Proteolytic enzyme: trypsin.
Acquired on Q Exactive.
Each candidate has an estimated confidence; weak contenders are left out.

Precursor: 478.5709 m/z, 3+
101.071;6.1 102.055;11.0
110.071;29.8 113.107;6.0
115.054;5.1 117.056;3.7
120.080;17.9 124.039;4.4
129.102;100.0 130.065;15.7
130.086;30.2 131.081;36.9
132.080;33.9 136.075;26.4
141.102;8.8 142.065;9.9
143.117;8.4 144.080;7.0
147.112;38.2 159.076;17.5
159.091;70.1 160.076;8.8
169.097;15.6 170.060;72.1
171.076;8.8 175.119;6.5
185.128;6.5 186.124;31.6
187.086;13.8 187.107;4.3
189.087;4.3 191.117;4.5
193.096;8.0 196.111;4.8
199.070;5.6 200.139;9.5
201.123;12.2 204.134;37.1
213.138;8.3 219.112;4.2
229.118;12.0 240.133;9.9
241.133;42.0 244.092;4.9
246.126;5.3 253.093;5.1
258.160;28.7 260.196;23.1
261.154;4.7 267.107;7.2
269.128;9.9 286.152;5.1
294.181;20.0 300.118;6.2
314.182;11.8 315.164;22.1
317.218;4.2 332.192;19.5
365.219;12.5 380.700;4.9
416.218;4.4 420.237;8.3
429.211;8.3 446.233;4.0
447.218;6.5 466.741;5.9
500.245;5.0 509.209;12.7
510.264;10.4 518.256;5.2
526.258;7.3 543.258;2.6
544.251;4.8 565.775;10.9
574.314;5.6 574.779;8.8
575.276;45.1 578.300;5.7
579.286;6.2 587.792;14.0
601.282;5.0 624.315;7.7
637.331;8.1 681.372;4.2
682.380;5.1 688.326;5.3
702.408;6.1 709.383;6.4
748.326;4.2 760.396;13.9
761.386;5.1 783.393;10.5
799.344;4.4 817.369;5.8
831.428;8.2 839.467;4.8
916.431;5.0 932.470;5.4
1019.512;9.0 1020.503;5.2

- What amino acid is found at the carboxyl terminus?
  K, lysine.

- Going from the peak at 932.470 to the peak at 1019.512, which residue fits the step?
  Taking the difference yields 87.042, in agreement with serine (S), residue mass 87.032.

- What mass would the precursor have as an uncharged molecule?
  1432.691 Da [(m/z − 1.00728) × 3].

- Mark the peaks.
  147.112 y1
204.134 y2
332.192 y3
447.218 y4
518.256 y5
575.276 y6
760.396 y7
380.700 y7(2+)
831.428 y8
416.218 y8(2+)
932.470 y9
466.741 y9(2+)
1019.512 y10
510.264 y10(2+)
574.779 y11(2+)
624.315 y12(2+)
286.152 b2
129.102 y1-18
130.086 y1-17
186.124 y2-18
187.107 y2-17
314.182 y3-18
315.164 y3-17
429.211 y4-18
500.245 y5-18
565.775 y11-18(2+)
258.160 a2
244.092 int(GAD)
101.071 imm. Q
102.055 imm. E
159.091 imm. W

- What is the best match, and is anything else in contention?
  1) WVESTAK(+57.02)GADQGK (fairly high, 90%)